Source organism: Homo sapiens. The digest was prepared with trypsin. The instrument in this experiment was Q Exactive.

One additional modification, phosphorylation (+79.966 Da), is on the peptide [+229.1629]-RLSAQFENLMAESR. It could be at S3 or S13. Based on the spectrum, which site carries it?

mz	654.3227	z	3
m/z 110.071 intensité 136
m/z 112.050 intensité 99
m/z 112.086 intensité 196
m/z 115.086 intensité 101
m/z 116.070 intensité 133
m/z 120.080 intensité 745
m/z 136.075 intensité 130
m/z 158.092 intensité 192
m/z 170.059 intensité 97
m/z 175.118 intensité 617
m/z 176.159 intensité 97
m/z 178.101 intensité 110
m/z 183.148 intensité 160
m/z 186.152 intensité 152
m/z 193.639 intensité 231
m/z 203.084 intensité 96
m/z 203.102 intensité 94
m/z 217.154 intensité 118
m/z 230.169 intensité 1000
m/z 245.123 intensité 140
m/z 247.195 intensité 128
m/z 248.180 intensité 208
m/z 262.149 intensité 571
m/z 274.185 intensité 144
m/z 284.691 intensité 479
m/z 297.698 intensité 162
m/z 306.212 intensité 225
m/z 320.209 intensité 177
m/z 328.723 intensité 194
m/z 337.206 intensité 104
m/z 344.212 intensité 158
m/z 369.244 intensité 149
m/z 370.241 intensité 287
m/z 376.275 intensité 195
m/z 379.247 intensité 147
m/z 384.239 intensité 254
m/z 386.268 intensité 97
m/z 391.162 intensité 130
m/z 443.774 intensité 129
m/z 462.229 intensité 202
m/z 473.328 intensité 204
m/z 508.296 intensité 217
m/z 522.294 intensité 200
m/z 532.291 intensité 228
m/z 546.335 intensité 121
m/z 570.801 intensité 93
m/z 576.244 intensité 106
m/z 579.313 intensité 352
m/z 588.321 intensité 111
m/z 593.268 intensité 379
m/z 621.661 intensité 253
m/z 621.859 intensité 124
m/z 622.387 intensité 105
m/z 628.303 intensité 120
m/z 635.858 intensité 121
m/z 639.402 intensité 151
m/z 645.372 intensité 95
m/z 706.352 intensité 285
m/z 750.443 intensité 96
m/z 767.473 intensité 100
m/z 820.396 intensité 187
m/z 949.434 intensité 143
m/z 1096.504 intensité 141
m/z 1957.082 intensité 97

Evidence: y(2) at 262.149, y(5) at 593.268 and y(6) at 706.352. Fits S3. Does not fit S13. [+229.1629]-RLS[+79.9663]AQFENLMAESR, with S3 as the site.

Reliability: almost certain
Ions assigned:
112.086 → imm(R-NH3)
120.080 → imm(F)
158.092 → y(1)-NH3
175.118 → y(1)
193.639 → b(1)++
203.084 → internal MA
230.169 → whole tag
245.123 → y(2)-NH3
262.149 → y(2)
284.691 → b(3)-H3PO4++
320.209 → b(4)-H3PO4++
384.239 → b(5)-H3PO4++
386.268 → b(1)
391.162 → internal FEN
462.229 → y(4)
522.294 → b(7)-H3PO4++
576.244 → y(5)-NH3
579.313 → b(8)-H3PO4++
593.268 → y(5)
621.661 → prec-H3PO4+++
628.303 → b(8)++
635.858 → b(9)-H3PO4++
706.352 → y(6)
767.473 → b(5)-H3PO4
820.396 → y(7)
949.434 → y(8)
1096.504 → y(9)